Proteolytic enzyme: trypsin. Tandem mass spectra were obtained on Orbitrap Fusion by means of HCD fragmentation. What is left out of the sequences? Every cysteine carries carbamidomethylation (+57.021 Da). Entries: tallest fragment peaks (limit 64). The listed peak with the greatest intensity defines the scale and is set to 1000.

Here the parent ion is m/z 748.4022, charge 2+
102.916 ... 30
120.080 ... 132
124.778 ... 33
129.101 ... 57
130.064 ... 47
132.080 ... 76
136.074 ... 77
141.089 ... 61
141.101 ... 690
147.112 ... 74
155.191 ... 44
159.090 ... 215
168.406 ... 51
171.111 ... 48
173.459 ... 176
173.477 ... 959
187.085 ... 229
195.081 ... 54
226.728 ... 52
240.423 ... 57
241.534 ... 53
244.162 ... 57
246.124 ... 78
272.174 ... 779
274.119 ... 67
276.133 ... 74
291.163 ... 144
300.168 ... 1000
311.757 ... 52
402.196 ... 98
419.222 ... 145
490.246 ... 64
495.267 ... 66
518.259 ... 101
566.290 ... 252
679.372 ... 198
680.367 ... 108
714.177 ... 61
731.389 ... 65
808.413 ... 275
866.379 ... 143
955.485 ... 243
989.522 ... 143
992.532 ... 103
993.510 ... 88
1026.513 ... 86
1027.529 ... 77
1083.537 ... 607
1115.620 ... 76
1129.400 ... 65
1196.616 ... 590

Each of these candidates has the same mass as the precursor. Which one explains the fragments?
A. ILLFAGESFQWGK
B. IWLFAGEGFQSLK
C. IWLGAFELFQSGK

Option C: IWLGAFELFQSGK. The counts of b and y ions that match are 1 for A, 6 for B and 11 for C.

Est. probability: 0.99
Peaks accounted for:
mz,ion
120.080,immonium F
129.101,y1-H2O
147.112,y1
159.090,immonium W
171.111,internal-LG
272.174,a2
276.133,internal-FQ
291.163,y3
300.168,b2
402.196,y4-NH3
419.222,y4
518.259,internal-ELFQ
566.290,y5
679.372,y6
808.413,y7
955.485,y8
1026.513,y9
1083.537,y10
1196.616,y11